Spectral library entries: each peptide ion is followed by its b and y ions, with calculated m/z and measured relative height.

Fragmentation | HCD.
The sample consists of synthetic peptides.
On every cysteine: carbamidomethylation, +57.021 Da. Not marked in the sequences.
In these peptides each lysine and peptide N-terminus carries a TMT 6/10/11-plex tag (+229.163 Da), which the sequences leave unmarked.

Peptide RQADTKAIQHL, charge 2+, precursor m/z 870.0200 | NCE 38
269.16=54 y2
386.27=48 b1
397.22=3 y3
514.33=4 b2
579.85=14 b6++
581.34=4 y5
585.37=6 b3
615.37=38 b7++
671.91=37 b8++
700.39=100 b4
735.94=86 b9++
801.44=3 b5
804.47=44 b10++
938.60=4 y6
1039.65=21 y7
1154.67=3 y8
1158.70=5 b6
1229.74=5 b7
1342.82=6 b8
1470.88=11 b9

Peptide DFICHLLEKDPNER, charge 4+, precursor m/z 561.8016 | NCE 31
175.12=10 y1
345.20=6 b1
451.72=56 b5++
492.27=20 b2
493.94=16 y10+++
494.27=26 y6++
508.27=25 b6++
515.26=86 y4
538.97=4 b9+++
547.29=6 y11+++
558.80=23 y7++
564.81=7 b7++
577.32=62 b10+++
605.35=34 b3
615.34=100 y8++
629.33=3 b8++
630.28=2 y5
634.00=3 y13+++
647.68=2 b12+++
671.88=70 y9++
690.70=6 b13+++
740.41=29 y10++
765.38=53 b4
820.42=7 y11++
865.47=1 b10++
902.44=7 b5

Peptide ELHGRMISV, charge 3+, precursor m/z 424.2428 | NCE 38
118.09=23 y1
205.12=17 y2
305.18=10 b3++
333.69=2 b4++
359.21=78 b1
400.22=6 y7++
411.74=100 b5++
472.30=53 b2
477.26=30 b6++
533.81=11 b7++
577.32=5 b8++
605.34=2 y5
609.36=8 b3
662.37=34 y6
666.38=4 b4
799.42=5 y7

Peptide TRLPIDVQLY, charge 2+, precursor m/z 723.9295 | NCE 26
182.08=4 y1
295.17=10 y2
405.77=2 b5++
423.22=2 y3
463.29=72 b6++
487.32=2 b2
512.82=9 b7++
522.29=2 y4
576.85=95 b8++
600.40=3 b3
633.39=100 b9++
810.54=2 b5
847.46=2 y7
925.57=8 b6
1024.64=6 b7
1152.69=11 b8

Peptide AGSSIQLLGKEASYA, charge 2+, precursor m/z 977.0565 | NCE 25
253.12=2 y2
301.21=25 b1
358.23=8 b2
445.26=14 b3
532.29=15 b4
540.23=1 y5
645.38=28 b5
707.45=41 b10++
771.97=64 b11++
773.44=22 b6
807.48=83 b12++
851.00=89 b13++
886.52=24 b7
897.49=7 y6
932.53=100 b14++
954.51=43 y7
999.60=31 b8
1056.63=5 b9
1067.59=15 y8
1180.68=8 y9
1308.74=10 y10
1421.82=1 y11
1508.85=2 y12
1652.91=2 y14